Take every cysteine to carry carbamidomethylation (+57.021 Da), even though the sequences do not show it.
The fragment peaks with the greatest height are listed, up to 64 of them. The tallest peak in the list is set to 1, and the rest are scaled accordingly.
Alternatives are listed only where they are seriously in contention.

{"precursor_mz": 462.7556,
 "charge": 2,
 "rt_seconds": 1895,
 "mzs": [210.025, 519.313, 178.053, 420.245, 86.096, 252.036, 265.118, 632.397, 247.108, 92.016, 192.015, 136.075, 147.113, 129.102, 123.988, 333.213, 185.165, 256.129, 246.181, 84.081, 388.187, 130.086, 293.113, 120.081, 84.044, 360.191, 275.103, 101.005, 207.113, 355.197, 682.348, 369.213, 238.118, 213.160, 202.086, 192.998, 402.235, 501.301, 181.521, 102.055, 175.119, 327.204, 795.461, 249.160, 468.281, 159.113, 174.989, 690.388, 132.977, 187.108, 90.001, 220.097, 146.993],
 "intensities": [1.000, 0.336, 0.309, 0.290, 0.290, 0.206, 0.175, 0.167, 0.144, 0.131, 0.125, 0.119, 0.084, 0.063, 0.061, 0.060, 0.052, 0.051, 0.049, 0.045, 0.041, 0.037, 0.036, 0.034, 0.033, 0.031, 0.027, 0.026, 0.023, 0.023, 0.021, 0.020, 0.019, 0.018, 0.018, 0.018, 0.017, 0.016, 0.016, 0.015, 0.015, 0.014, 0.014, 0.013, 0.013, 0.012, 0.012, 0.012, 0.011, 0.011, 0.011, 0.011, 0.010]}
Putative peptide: EYIVSSVK
P(correct): 99%
Calculated mass: 923.4964 Da; Precursor mass error: +0.3 ppm; Intensity explained: 46%; Bonds covered: 7 of 7; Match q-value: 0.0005; Protein: ER membrane protein complex subunit 10 (KIW84_033402, A0A9D4XWJ2); Residues: 150-157; Protein's organism: Pisum sativum; Precursor neutral mass: 923.497 Da
Ions assigned: 519.31 (y5+), 420.25 (y4+), 86.10 (L/I immonium), 265.12 (a2+), 632.40 (y6+), 136.08 (Y immonium), 147.11 (y1+), 129.10 (y1-H2O+), 333.21 (y3+), 185.17 (int. IV-CO), 246.18 (y2+), 84.08 (K-NH3 immonium), 388.19 (b3-H2O+), 130.09 (y1-NH3+), 293.11 (b2+), 84.04 (E-H2O immonium), 275.10 (b2-H2O+), 213.16 (int. IV), 402.24 (y4-H2O+), 501.30 (y5-H2O+), 102.06 (a1+), 795.46 (y7+), 159.11 (int. VS-CO), 187.11 (int. VS)

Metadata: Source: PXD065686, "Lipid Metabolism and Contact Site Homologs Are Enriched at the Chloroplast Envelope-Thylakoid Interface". Organism: Lathyrus oleraceus. Sample conditions: material: chloroplast membrane fraction; extract: sucrose gradient membrane fraction, in-gel tryptic digest. Proteins were proteolysed with trypsin. Measured on Orbitrap Eclipse.